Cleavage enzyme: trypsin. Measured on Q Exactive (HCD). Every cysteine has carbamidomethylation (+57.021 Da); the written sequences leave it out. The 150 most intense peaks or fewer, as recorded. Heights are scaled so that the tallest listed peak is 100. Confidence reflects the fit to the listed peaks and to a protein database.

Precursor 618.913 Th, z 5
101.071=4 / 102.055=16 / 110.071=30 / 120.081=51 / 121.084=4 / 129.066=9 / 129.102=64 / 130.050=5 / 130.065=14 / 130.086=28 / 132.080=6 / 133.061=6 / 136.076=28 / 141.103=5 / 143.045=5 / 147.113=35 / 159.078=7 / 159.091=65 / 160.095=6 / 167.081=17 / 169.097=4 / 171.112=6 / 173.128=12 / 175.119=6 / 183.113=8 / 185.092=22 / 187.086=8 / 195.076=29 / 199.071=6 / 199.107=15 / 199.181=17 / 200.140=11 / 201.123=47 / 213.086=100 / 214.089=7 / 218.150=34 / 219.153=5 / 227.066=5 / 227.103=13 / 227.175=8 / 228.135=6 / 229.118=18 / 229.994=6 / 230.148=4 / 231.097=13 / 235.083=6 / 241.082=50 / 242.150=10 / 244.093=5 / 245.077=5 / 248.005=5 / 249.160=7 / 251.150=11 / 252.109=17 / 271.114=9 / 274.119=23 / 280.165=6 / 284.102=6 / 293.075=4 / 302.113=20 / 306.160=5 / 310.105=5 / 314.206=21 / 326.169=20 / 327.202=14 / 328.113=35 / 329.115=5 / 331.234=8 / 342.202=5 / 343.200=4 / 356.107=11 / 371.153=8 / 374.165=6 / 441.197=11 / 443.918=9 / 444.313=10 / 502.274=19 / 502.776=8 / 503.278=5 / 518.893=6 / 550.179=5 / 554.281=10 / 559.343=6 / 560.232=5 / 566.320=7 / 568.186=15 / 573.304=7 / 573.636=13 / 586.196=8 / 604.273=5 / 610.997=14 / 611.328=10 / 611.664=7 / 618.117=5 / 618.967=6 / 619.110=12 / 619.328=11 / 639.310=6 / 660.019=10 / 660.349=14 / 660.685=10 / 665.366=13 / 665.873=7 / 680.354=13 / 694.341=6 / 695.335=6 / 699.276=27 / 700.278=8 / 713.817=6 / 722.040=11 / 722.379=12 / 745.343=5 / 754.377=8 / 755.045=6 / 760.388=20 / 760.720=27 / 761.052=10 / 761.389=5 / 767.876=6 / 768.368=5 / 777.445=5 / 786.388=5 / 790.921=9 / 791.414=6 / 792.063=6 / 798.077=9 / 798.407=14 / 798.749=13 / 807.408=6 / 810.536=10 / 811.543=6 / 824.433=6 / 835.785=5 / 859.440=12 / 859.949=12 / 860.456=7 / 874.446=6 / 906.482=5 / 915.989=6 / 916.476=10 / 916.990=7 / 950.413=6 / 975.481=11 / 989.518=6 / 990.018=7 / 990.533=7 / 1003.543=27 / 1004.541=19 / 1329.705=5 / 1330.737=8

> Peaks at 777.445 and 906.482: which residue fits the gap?
The gap amounts to 129.037; the matching residue is glutamate (E) at residue mass 129.043.

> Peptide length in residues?
26 residues in total.

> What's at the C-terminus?
That is lysine (K).

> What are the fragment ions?
147.113	y1 +K
218.150	y2 +A
331.234	y3 +I
444.313	y4 +L
559.343	y5 +D
777.445	y7 +FA
906.482	y8 +E
1003.543	y9 +P
502.274	y9++
566.320	y10++ +K
665.366	y12++ +PT
443.918	y12+++
790.921	y14++ +NH
859.440	y15++ +H
573.304	y15+++
915.989	y16++ +L
610.997	y16+++
989.518	y17++ +F
660.019	y17+++
722.040	y18+++ +W
760.388	y19+++ +D
798.077	y20+++ +L
835.785	y21+++ +L
586.196	b5
699.276	b6 +L
129.102	y1-H2O
130.086	y1-NH3
200.140	y2-H2O
201.123	y2-NH3
314.206	y3-NH3
241.082	b2-H2O
356.107	b3-H2O
568.186	b5-H2O
102.055	a1
231.097	a2
171.112	PT-CO internal
185.092	DP-CO internal
199.107	PT internal
199.181	LL-CO internal
213.086	DP internal
227.066	ED-H2O internal
227.103	PE internal
227.175	LL internal
229.118	DL internal
230.148	TK internal
245.077	ED internal
251.150	LH internal
252.109	HN internal
274.119	DW-CO internal
302.113	DW internal
326.169	PDL internal
327.202	PTK internal
328.113	DPD internal
342.202	DLL internal
441.197	DPDL internal
554.281	PDLLD internal
560.232	PEFAD internal
110.071	imm H
120.081	imm F
159.091	imm W
121.084	imm F isotope
160.095	imm W isotope
214.089	DP internal isotope
219.153	y2 isotope
329.115	DPD internal isotope
502.776	y9++ isotope
503.278	y9++ 2nd isotope
573.636	y15+++ isotope
611.328	y16+++ isotope
611.664	y16+++ 2nd isotope
660.349	y17+++ isotope
660.685	y17+++ 2nd isotope
665.873	y12++ isotope
700.278	b6 isotope
722.379	y18+++ isotope
760.720	y19+++ isotope
761.052	y19+++ 2nd isotope
761.389	y19+++ 3rd isotope
798.407	y20+++ isotope
990.018	y17++ isotope
1004.541	y9 isotope

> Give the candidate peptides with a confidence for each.
EEDPDLLDWFLHNHPTKPEFADLIAK (very strong)

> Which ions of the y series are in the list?
y1, y2, y3, y4, y5, y7, y8, y9, y10, y12, y14, y15, y16, y17, y18, y19, y20 and y21.

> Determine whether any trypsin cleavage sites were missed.
Count: 0.